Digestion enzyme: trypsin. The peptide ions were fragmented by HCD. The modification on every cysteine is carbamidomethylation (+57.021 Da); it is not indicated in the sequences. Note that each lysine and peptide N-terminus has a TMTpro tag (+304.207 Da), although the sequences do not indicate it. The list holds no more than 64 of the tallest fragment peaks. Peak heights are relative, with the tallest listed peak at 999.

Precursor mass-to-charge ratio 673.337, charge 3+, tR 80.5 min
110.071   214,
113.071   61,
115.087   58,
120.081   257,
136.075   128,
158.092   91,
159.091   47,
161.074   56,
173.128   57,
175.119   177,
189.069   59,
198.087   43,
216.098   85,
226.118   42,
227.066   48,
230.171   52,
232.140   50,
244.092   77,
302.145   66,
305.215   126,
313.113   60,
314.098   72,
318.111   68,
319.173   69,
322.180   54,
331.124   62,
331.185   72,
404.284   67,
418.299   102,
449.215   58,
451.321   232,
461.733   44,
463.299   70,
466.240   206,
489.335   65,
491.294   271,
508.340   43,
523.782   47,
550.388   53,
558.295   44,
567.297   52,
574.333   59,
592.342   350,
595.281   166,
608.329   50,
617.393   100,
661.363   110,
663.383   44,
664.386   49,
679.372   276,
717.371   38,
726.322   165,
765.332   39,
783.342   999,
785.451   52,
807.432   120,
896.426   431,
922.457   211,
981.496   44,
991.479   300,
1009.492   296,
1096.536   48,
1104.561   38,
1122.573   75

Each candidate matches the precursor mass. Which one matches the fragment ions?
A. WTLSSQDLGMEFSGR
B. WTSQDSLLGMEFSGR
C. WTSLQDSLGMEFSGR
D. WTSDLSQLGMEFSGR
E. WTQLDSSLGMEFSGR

B

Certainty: 99%
Annotated peaks: 175.119 (y1), 232.140 (y2), 319.173 (y3), 466.240 (y4), 595.281 (y5), 726.322 (y6), 783.342 (y7), 896.426 (y8), 1096.536 (y10), 491.294 (b1), 592.342 (b2), 679.372 (b3), 807.432 (b4), 922.457 (b5), 1009.492 (b6), 1122.573 (b7), 158.092 (y1-NH3), 302.145 (y3-NH3), 449.215 (y4-NH3), 765.332 (y7-H2O), 574.333 (b2-H2O), 661.363 (b3-H2O), 991.479 (b6-H2O), 1104.561 (b7-H2O), 463.299 (a1), 981.496 (a6), 161.074 (internal GM-CO), 189.069 (internal GM), 198.087 (internal SQ-H2O), 216.098 (internal SQ), 244.092 (internal QD), 313.113 (internal SQD-H2O), 318.111 (internal GME), 331.124 (internal SQD), 120.081 (F immonium), 159.091 (W immonium), 305.215 (whole tag)